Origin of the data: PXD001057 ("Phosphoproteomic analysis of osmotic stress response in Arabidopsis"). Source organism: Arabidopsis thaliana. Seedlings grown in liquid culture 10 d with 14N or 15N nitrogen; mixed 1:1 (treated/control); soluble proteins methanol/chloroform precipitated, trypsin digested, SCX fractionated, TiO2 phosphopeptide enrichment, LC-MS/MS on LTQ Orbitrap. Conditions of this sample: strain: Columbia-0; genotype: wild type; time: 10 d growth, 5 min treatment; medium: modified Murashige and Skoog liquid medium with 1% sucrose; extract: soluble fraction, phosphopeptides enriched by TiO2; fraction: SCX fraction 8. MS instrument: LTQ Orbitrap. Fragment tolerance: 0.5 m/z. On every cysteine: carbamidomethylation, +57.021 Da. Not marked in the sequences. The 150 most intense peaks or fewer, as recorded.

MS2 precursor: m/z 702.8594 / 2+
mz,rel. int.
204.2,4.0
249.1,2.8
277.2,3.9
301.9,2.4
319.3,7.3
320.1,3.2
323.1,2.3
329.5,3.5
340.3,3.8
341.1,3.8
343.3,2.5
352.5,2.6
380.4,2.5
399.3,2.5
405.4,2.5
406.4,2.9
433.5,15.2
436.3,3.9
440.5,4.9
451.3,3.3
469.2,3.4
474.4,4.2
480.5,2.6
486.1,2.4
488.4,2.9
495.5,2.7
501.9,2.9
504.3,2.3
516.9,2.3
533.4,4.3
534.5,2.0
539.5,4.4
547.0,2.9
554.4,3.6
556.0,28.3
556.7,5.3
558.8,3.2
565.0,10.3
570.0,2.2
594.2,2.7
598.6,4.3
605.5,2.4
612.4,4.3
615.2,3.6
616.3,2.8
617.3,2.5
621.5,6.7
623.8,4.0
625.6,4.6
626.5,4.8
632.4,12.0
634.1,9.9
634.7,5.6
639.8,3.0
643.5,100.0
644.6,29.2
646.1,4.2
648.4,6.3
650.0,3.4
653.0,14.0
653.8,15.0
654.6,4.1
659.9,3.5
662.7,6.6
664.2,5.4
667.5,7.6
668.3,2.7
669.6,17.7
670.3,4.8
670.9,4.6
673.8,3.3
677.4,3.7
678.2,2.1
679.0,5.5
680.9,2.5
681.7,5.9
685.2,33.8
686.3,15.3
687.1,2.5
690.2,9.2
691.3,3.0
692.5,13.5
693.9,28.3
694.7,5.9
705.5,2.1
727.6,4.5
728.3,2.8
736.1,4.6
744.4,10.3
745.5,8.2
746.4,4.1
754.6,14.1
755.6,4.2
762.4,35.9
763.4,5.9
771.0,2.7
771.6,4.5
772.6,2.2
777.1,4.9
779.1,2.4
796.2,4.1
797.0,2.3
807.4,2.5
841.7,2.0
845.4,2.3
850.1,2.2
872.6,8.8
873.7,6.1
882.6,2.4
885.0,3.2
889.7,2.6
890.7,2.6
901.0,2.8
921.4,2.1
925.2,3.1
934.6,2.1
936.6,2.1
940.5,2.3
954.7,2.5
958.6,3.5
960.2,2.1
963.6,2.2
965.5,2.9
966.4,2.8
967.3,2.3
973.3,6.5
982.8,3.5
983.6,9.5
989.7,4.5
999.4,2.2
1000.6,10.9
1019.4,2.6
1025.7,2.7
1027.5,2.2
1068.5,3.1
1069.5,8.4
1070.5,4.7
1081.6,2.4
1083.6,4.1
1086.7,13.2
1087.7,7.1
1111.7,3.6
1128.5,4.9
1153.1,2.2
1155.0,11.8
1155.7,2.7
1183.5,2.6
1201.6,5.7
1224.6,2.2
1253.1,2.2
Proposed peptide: YLQQTQPLNN[+0.9840]GK, 90% or YLQQTQPLN[+0.9840]NGK, 5%
The doubt is over which residue is modified.
PTMs: deamidation on N10
Calculated mass: 1403.7045 Da
Precursor error: -0.2 ppm
Bond coverage: 7 of 11
Source protein: Xylulose kinase 2 (XK2, Q949W8)
Location: 365-376
Neutral mass: 1403.704 Da
Assigned peaks for the first candidate:
ion	m/z
y6	643.5
b6	762.4
y6 13C	644.6
y10-H2O++	556.0
parent-H2O++	693.9
y4	433.5
y7-NH3	754.6
b9	1086.7
y9	1000.6
y10++	565.0
b6-H2O	744.4
y9-NH3	983.6
y8	872.6
b9-NH3	1069.5
y3	319.3
b9 13C	1087.7
y8 13C	873.7
b6 13C	763.4
b10	1201.6
b9-NH3 13C	1070.5
b4	533.4
y7-NH3 13C	755.6
y2	204.2
b2	277.2
b3	405.4
b8-H2O	954.7
b4 13C	534.5